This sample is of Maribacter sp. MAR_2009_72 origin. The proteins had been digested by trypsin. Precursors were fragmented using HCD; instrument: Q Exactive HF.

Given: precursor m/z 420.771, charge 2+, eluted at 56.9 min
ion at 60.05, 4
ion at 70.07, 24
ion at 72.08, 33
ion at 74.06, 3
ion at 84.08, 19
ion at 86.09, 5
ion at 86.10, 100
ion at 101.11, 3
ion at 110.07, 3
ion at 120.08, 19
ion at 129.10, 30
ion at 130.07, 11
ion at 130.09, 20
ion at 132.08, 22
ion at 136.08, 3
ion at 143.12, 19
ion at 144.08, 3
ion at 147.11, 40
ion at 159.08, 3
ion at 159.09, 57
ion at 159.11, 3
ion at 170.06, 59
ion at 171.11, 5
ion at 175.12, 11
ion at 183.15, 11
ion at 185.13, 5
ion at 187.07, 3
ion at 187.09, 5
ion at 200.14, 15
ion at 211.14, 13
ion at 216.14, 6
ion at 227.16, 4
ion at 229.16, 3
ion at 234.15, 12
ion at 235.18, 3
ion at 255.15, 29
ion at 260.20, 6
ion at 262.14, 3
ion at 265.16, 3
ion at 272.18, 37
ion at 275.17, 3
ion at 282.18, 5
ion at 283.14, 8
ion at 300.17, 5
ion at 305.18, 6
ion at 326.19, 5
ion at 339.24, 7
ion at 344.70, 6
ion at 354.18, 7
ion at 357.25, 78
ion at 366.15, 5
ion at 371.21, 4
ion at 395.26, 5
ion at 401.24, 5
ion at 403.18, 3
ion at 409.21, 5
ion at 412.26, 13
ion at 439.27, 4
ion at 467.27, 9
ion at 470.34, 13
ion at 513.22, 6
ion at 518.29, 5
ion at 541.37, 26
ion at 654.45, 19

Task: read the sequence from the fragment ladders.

The precursor has m/z 420.771 and charge 2+, which gives a neutral mass of 839.527 Da.

Starting from water plus a proton (19.018), the y series reads from the C-terminus:
y1 147.11: +128.09 = K
y2 260.20: +113.09 = L/I
y3 357.25: +97.05 = P
y4 470.34: +113.09 = L/I
y5 541.37: +71.03 = A
y6 654.45: +113.08 = L/I
Gap from the last y ion to MH+: 186.08 = W

b fragments, read from the N-terminus, starting with one proton (1.007):
b2 300.17: +299.16 = perhaps L/I + W (order unknown)
b3 371.21: +71.04 = A

Record: peptide WLALPLK, matched; mass 839.527 Da, calculated. The ladders do not distinguish L from I.

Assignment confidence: 0.99
Fragment ions:
147.11 → y1
260.20 → y2
357.25 → y3
470.34 → y4
541.37 → y5
654.45 → y6
300.17 → b2
371.21 → b3
129.10 → y1-H2O
130.09 → y1-NH3
339.24 → y3-H2O
227.16 → y4-NH3^2
272.18 → a2
412.26 → precursor-NH3^2
183.15 → int. LP-CO
185.13 → int. LA
211.14 → int. LP
282.18 → int. ALP
395.26 → int. LALP
70.07 → immonium P
84.08 → immonium K-NH3
86.10 → immonium L/I
101.11 → immonium K
159.09 → immonium W